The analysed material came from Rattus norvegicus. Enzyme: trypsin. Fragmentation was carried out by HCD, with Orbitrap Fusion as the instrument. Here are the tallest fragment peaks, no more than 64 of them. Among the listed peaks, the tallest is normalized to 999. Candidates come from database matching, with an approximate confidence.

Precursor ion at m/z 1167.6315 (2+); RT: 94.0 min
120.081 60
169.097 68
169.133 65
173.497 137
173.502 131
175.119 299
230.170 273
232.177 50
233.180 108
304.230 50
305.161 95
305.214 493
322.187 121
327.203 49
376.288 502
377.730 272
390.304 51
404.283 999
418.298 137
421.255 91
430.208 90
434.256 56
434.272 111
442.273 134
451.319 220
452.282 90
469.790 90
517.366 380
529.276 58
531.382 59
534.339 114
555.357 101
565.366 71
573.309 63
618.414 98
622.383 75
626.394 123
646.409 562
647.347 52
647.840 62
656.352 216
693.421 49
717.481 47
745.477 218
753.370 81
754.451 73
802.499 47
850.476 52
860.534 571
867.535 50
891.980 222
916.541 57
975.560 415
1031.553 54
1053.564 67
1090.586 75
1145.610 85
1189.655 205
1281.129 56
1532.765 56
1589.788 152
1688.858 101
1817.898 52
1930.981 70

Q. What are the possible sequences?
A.
- [TMTpro]-VIEVGNNDVDDVNIIVFR (99%)

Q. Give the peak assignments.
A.
ion	m/z
y1	175.12
y2	322.19
y3	421.26
y4	534.34
y7	860.53
y8	975.56
y9	1090.59
y10	1189.66
y13	1532.77
y14	1589.79
y15	1688.86
y16	1817.90
y17	1930.98
b1	404.28
b2	517.37
b3	646.41
b4	745.48
b5	802.50
b6	916.54
b8	1145.61
y2-NH3	305.16
a1	376.29
a3	618.41
a4	717.48
int(VNI)	327.20
F immonium	120.08
intact tag	305.21

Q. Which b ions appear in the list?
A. b1, b2, b3, b4, b5, b6 and b8.

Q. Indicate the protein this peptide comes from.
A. Nodal modulator 1 (Nomo1, D3ZSA9), residues 1027 to 1044.